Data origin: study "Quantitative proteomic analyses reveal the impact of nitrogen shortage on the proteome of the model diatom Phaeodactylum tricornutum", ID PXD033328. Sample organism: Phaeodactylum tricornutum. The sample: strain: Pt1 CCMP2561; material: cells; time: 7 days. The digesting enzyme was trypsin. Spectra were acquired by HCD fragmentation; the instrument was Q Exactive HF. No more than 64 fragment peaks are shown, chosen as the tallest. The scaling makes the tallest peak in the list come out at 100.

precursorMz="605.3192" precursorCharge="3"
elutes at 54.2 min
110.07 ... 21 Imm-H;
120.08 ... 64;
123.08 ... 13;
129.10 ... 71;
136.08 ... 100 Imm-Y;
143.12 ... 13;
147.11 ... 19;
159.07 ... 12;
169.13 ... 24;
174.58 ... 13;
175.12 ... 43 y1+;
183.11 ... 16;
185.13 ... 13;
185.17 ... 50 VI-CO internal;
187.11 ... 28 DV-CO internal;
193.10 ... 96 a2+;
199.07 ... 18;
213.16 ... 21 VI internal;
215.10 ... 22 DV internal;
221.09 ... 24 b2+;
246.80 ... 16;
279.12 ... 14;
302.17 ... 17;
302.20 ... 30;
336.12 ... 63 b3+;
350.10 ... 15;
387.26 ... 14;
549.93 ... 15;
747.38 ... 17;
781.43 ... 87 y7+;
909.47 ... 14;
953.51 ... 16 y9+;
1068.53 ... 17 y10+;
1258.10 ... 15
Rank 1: GYDVVIVDTAPTGHTLR (90%)
Chemical formula: C80H128N22O26
Share of listed intensity explained: 57%
Bonds covered: 6 of 16
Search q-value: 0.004
Source protein: AAA+ ATPase domain-containing protein (PTTT1_LOCUS27488, A0A8J9T7K3)
Location: 243-259
Species: Phaeodactylum tricornutum
Precursor neutral mass: 1812.936 Da
Residues whose order the peaks leave open: G1-Y2, V4-V7, T9-A10, P11-L16